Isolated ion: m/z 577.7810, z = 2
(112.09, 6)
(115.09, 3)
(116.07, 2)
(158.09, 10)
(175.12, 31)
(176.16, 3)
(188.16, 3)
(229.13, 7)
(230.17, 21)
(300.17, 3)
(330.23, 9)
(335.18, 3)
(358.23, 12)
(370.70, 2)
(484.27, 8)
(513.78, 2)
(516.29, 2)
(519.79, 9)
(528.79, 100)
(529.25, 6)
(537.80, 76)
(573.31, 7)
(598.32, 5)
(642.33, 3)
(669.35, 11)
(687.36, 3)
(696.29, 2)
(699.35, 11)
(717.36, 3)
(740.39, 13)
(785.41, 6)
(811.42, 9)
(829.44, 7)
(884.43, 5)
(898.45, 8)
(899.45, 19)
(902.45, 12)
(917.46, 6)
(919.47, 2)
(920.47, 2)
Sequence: (+229.16)-QGS(+79.97)GGAAAAR (99%)
Mods: a TMT 6/10/11-plex tag on the N-terminus and phosphorylation on S3 | Formula: C40[13C]4H77N15[15N]O18P | Precursor mass error: +2.6 ppm | Share of listed intensity explained: 60% | Bond coverage: 5 of 9 | Protein match: microtubule-severing ATPase (CHLRE_16g650151v5, A0A2K3CST1) | Observed mass: 1153.547 Da
Fragment ions: immonium R-NH3 (112.09) | y1-NH3 (158.09) | y1 (175.12) | y2-NH3 (229.13) | cleaved tag (230.17) | y3-NH3 (300.17) | a1 (330.23) | b1 (358.23) | b3-H3PO4 (484.27) | y6 (516.29) | p-H3PO4^2+ (528.79) | y7 (573.31) | b5-H3PO4 (598.32) | y8-H3PO4 (642.33) | b6-H3PO4 (669.35) | b5 (696.29) | y9-H3PO4 (699.35) | b7-H3PO4 (740.39) | b8-H3PO4 (811.42)

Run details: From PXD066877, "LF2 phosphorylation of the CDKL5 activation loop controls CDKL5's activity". This one is from Chlamydomonas reinhardtii. Sample details: method: TMT 6-plex, Q Exactive Plus. The proteins were cleaved with trypsin. Peptides were fragmented with HCD.